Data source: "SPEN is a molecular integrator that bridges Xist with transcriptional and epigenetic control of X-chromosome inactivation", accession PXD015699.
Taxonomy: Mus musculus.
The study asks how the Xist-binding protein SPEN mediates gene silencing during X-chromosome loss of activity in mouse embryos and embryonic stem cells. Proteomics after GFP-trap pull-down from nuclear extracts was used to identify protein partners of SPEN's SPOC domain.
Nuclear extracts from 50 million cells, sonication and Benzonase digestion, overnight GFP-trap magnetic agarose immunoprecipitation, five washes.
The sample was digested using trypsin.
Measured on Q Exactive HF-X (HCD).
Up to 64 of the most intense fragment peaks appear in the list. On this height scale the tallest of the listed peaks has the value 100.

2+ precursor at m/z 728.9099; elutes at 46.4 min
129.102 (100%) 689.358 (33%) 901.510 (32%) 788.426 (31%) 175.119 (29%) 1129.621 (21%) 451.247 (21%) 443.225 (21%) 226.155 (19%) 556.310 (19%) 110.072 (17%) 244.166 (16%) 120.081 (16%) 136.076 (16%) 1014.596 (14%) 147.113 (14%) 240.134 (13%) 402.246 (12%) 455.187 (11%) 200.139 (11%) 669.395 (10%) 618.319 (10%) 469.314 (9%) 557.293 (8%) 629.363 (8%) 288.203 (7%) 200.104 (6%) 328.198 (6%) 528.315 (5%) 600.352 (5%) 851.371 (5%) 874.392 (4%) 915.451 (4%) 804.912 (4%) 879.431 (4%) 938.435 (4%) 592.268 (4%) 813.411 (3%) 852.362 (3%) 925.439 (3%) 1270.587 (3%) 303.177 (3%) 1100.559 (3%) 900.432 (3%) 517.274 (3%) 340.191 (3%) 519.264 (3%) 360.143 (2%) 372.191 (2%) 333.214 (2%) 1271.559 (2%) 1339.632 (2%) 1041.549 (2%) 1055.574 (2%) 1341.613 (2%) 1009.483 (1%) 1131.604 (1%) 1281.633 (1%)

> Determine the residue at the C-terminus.
Arginine, symbol R.

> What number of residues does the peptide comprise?
The peptide has 15 residues.

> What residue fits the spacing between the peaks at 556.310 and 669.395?
The two peaks differ by 113.085; this matches leucine or isoleucine (L/I), residue mass 113.084.

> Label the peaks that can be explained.
689.358 is y7 | 901.510 is y9 | 788.426 is y8 | 175.119 is y1 | 1129.621 is y11 | 443.225 is b5 | 556.310 is b6 | 1014.596 is y10 | 402.246 is y4 | 200.139 is internal AK | 669.395 is b7 | 618.319 is y6 | 629.363 is y12^2+ | 200.104 is b3 | 328.198 is b4 | 528.315 is a6 | 303.177 is y3 | 517.274 is y5 | 372.191 is internal GAKD | 1055.574 is b11

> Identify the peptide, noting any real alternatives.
{"AGAKDILVATDVAGR": "99%"}

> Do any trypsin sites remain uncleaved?
1 skipped, after K4.

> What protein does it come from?
Probable ATP-dependent RNA helicase DDX23 (Ddx23, D3Z0M9), residues 711 to 725.

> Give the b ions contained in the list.
b3, b4, b5, b6, b7 and b11.

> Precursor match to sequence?
By calculation the m/z is 728.9095, which means an error of +0.5 ppm.